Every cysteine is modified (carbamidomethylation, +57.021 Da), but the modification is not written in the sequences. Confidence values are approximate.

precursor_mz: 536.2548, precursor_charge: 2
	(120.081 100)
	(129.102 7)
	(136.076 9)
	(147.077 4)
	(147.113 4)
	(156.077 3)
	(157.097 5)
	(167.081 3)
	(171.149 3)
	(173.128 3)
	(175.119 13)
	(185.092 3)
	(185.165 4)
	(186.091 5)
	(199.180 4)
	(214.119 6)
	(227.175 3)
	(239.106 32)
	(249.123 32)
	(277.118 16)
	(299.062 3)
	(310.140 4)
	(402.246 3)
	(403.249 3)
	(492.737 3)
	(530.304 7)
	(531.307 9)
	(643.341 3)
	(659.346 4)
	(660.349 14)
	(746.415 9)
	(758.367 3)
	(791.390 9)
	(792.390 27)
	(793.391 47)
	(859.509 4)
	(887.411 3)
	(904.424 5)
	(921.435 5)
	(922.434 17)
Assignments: 147.113: y(1) +K | 643.341: y(5) | 758.367: y(6) +D | 887.411: y(7) +E | 492.737: y(8)++ +P | 185.092: b(2) +SP | 129.102: y(1)-H2O | 167.081: b(2)-H2O | 157.097: a(2) | 120.081: F immonium | 136.076: Y immonium
Possible peptides: {"SPEDVYFSK": "80%"}

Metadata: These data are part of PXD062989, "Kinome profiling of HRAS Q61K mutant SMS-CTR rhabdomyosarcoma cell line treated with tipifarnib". The sample under study is from Homo sapiens. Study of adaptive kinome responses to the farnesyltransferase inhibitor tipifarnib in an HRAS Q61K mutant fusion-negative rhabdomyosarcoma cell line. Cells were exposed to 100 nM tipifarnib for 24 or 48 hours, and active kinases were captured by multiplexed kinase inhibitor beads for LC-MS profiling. Experimental condition: strain: SMS-CTR; material: rhabdomyosarcoma cell line; genotype: HRAS Q61K mutant; extract: multiplexed kinase inhibitor bead enrichment. Proteins were subjected to digestion with trypsin. Recorded with HCD fragmentation (instrument: Q Exactive HF).